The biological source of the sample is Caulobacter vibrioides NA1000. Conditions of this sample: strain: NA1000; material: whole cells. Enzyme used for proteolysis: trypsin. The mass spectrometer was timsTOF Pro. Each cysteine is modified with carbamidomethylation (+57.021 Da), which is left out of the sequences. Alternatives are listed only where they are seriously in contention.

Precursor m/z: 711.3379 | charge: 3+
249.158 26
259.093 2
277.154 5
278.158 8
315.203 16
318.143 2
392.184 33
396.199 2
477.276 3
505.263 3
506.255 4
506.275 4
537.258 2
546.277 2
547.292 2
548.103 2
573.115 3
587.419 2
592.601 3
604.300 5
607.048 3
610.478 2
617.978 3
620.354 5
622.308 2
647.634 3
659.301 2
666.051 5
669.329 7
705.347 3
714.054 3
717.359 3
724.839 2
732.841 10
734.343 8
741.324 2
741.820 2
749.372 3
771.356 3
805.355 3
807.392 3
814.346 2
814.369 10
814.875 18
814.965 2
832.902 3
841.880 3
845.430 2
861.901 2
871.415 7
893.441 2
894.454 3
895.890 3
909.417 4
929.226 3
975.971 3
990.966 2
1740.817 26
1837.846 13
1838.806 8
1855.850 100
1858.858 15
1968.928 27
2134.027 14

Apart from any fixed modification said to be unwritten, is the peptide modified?
No, there is none to report.

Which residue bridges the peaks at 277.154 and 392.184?
Gap of 115.030 observed, consistent with residue mass 115.027 for aspartate (D).

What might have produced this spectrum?
YLDLYEEDGREEPAHPAK
Confidence in the match: almost certain

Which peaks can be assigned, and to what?
a2: 249.158
int EE: 259.093
b2: 277.154
y3: 315.203
b3: 392.184
b4: 505.263
y5-NH3: 506.275
y10 2+: 546.277
y6: 620.354
y12-H2O 2+: 659.301
y13 2+: 732.841
b13 2+: 805.355
y14 2+: 814.369
y14 2+ iso1: 814.875
y15-H2O 2+: 861.901
b15 2+: 909.417
y17-H2O 2+: 975.971
y15: 1740.817
y16-H2O: 1837.846
y16-NH3: 1838.806
y16: 1855.850
y17: 1968.928

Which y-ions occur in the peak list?
y3, y6, y10, y13, y14, y15, y16 and y17.

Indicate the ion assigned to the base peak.
The peak at m/z 1855.850 is the ion y16, which here means the last 16 residues (DLYEEDGREEPAHPAK), charge 1+.

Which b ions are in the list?
b2, b3, b4, b13 and b15.